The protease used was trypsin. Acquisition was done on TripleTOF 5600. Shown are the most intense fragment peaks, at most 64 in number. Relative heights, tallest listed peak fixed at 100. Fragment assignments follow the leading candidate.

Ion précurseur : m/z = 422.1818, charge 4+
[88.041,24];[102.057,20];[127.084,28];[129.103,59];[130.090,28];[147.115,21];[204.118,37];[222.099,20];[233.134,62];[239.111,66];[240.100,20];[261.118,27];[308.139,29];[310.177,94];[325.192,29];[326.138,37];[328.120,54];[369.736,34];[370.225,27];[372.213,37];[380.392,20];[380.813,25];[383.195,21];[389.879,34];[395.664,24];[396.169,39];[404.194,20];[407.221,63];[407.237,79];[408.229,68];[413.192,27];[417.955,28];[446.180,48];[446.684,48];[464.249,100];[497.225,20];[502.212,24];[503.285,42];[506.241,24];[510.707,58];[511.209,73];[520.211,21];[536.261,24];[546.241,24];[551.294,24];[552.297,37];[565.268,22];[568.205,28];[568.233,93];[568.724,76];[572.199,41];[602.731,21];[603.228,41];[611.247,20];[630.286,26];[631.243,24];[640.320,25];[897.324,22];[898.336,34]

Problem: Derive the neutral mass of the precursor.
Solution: It comes to 1684.698 Da, via (m/z − 1.00728) × 4.

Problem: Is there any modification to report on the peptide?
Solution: No, none to report.

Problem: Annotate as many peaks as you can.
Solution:
| m/z | ion |
|---|---|
| 88.04 | imm. D |
| 129.10 | y1-18 |
| 147.12 | y1 |
| 204.12 | y3^2 |
| 239.11 | b2 |
| 308.14 | b3-18 |
| 310.18 | y2 |
| 407.24 | y3 |
| 446.18 | b8^2 |
| 446.68 | y8-18^2 |
| 464.25 | y4 |
| 510.71 | b9^2 |
| 511.21 | b9^2 isotope |
| 546.24 | b5-18 |
| 602.73 | b11-18^2 |
| 631.24 | b12-18^2 |

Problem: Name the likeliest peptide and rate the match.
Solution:
  THSTHPDDEDSGPYK (99%)